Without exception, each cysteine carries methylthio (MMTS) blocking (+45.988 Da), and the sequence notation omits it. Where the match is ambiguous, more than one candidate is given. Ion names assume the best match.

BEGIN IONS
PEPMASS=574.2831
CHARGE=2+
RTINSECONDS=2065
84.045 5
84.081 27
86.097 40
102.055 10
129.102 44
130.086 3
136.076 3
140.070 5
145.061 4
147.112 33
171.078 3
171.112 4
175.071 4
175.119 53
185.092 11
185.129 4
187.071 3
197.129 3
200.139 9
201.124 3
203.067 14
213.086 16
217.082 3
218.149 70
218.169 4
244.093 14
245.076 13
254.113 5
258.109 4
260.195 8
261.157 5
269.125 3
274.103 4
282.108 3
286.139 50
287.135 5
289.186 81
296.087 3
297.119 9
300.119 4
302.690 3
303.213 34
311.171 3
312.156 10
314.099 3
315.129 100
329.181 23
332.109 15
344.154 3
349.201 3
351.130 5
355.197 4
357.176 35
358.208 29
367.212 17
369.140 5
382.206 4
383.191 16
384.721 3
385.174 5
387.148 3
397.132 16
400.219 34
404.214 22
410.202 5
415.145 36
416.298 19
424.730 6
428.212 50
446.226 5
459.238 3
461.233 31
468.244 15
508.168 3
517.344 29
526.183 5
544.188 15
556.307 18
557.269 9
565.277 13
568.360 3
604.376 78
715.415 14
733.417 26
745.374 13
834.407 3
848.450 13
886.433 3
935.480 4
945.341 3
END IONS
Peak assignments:
y1 +R 175.119
y2 +K 303.213
y3 +I 416.298
y4 +T 517.344
y5 +S 604.376
y5²⁺ 302.690
y6 +E 733.417
y6²⁺ 367.212
y7 +D 848.450
y7²⁺ 424.730
y8 +S 935.480
y8²⁺ 468.244
b2 +(-17.03)-QT 213.086
b3 +S 300.119
b4 +D 415.145
b5 +E 544.188
y6-H2O 715.415
y6-H2O²⁺ 358.208
y8-H2O²⁺ 459.238
b3-H2O 282.108
b4-H2O 397.132
b5-H2O 526.183
a1 84.045
a2 185.092
a4 387.148
precursor-H2O²⁺ 565.277
SDE-H2O internal 314.099
SDE internal 332.109
Imm-K-NH3 84.081
Imm-L/I 86.097
Imm-E 102.055
Top candidate: (-17.03)-QTSDESTIKR 99%
Formula: C46H78N14O20 | Bonds covered: 8 of 9 | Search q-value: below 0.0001 | Source protein: Proteasome component ECM29 (ECM29, P38737) | Precursor neutral mass: 1146.552 Da

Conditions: The biological material was derived from Saccharomyces cerevisiae. Recorded for this sample: material: whole cell lysate, affinity pulldown eluate; medium: YPD; time: mid-exponential phase. Digestion was done with trypsin. MS instrument: Q Exactive.